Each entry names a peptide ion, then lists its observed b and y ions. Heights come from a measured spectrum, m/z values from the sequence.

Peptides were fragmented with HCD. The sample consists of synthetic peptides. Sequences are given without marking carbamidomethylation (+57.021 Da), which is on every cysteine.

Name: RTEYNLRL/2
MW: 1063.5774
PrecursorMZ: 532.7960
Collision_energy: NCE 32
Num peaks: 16
132.102 20 y1
258.156 6 b2
288.203 10 y2
332.656 4 b5(2+)
387.199 43 b3
389.198 4 b6(2+)
401.287 8 y3
454.745 6 y7(2+)
467.249 100 b7(2+)
550.262 33 b4
664.305 91 b5
678.393 38 y5
777.389 47 b6
807.436 24 y6
908.484 56 y7
933.490 6 b7

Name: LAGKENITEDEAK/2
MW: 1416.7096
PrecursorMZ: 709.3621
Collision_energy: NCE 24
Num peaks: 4
617.302 100 y11(2+)
652.820 67 y12(2+)
692.310 33 y6
1048.479 67 y9

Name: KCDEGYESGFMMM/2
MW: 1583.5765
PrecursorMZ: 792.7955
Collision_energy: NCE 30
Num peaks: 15
150.058 45 y1
281.099 100 y2
377.147 4 b6(2+)
404.160 7 b3
412.139 10 y3
513.695 4 b9(2+)
533.202 8 b4
587.229 18 b10(2+)
590.224 8 b5
753.287 22 b6
882.330 18 b7
969.362 6 b8
1026.383 45 b9
1173.452 91 b10
1304.492 59 b11

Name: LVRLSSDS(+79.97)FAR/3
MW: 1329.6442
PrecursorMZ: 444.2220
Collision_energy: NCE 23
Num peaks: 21
175.119 21 y1
213.160 34 b2
241.676 5 b4(2+)
246.156 27 y2
285.192 13 b5(2+)
328.708 4 b6(2+)
338.129 8 y5(2+)
369.261 10 b3
381.645 16 y6(2+)
386.222 19 b7(2+)
393.224 30 y3
425.161 4 y7(2+)
482.345 11 b4
559.753 100 y9(2+)
569.377 28 b5
609.287 95 y10(2+)
656.409 26 b6
675.250 6 y5
762.282 12 y6
771.436 18 b7
849.314 4 y7

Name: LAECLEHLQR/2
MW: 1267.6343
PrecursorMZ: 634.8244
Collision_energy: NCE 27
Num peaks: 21
175.119 21 y1
185.128 39 b2
303.178 25 y2
314.171 16 b3
416.262 27 y3
474.202 14 b4
478.243 41 y7(2+)
542.764 100 y8(2+)
547.769 1 b9(2+)
553.320 58 y4
578.282 88 y9(2+)
587.286 8 b5
682.363 56 y5
716.328 6 b6
795.447 35 y6
853.387 13 b7
955.478 38 y7
966.471 12 b8
1084.520 32 y8
1094.530 10 b9
1155.557 7 y9

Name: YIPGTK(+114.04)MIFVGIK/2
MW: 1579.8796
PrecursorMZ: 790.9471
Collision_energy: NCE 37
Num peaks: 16
147.113 54 y1
260.197 18 y2
277.155 8 b2
317.218 47 y3
416.287 22 y4
431.229 6 b4
563.355 33 y5
575.836 8 y9(2+)
604.347 4 y10(2+)
652.873 100 y11(2+)
676.439 25 y6
807.480 32 y7
1049.618 13 y8
1150.665 8 y9
1207.687 26 y10
1304.740 31 y11

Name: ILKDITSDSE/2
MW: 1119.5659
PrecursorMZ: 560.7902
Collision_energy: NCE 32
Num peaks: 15
148.060 92 y1
227.175 24 b2
235.092 100 y2
350.119 7 y3
437.151 8 y4
443.748 7 b8(2+)
470.297 38 b4
538.199 6 y5
583.381 26 b5
684.429 15 b6
771.461 6 b7
886.488 27 b8
894.405 64 y8
973.520 8 b9
1007.489 23 y9

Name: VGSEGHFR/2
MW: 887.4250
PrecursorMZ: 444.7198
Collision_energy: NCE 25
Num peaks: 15
157.097 25 b2
175.119 8 y1
244.129 11 b3
258.638 6 y4(2+)
322.187 11 y2
323.159 5 y5(2+)
357.664 30 b7(2+)
366.675 58 y6(2+)
395.186 100 y7(2+)
459.246 10 y3
516.268 43 y4
567.252 6 b6
645.310 21 y5
732.342 45 y6
789.364 87 y7